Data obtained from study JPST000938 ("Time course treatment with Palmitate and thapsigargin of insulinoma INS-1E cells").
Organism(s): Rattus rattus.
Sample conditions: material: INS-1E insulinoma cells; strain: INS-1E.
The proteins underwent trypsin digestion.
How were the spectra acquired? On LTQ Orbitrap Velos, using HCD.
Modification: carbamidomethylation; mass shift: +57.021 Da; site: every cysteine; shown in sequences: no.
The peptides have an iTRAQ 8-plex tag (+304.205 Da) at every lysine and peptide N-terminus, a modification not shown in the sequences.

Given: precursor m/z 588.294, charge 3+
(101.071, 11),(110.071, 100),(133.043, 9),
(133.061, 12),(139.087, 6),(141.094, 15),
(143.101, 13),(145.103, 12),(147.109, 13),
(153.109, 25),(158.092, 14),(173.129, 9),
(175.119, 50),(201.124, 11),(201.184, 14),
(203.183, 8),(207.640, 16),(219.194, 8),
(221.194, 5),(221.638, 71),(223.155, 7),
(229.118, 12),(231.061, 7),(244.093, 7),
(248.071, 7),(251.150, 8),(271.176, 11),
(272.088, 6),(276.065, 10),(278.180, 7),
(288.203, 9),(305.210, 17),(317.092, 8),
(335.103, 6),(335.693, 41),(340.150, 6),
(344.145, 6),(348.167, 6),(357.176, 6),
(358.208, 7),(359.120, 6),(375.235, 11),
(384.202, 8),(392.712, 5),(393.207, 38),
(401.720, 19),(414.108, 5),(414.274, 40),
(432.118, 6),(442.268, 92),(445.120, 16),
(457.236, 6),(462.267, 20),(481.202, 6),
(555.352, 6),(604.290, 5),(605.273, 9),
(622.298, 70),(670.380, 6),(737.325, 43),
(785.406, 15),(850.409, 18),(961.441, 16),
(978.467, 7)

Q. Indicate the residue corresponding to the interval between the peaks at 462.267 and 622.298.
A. Between the peaks lies a gap of 160.031, matching cysteine (C) with carbamidomethylation, for which the residue mass is 160.031.

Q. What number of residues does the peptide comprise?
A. Number of residues: 12.

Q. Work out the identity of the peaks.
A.
* 175.119 = y1
* 288.203 = y2
* 375.235 = y3
* 462.267 = y4
* 622.298 = y5
* 737.325 = y6
* 850.409 = y7
* 978.467 = y8
* 442.268 = b1
* 221.638 = b1 2+
* 555.352 = b2
* 278.180 = b2 2+
* 670.380 = b3
* 335.693 = b3 2+
* 785.406 = b4
* 393.207 = b4 2+
* 457.236 = b5 2+
* 158.092 = y1-NH3
* 271.176 = y2-NH3
* 358.208 = y3-NH3
* 604.290 = y5-H2O
* 605.273 = y5-NH3
* 961.441 = y8-NH3
* 384.202 = b4-H2O 2+
* 414.274 = a1
* 173.129 = internal SL-CO
* 201.124 = internal SL
* 229.118 = internal LD
* 231.061 = internal DD
* 244.093 = internal DQ
* 248.071 = internal CS
* 276.065 = internal DC
* 317.092 = internal CSS-H2O
* 335.103 = internal CSS
* 344.145 = internal LDD
* 357.176 = internal DQL
* 359.120 = internal DDQ
* 101.071 = immonium Q
* 110.071 = immonium H
* 133.043 = immonium C(cam)
* 305.210 = intact tag

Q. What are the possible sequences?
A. HLDDQLDCSSLR (high)

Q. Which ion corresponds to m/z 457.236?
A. You are looking at b5 2+ at m/z 457.236, which corresponds to the first 5 residues (HLDDQ), charge 2+.

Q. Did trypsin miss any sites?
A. The peptide contains none.

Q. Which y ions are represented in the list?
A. y1, y2, y3, y4, y5, y6, y7 and y8.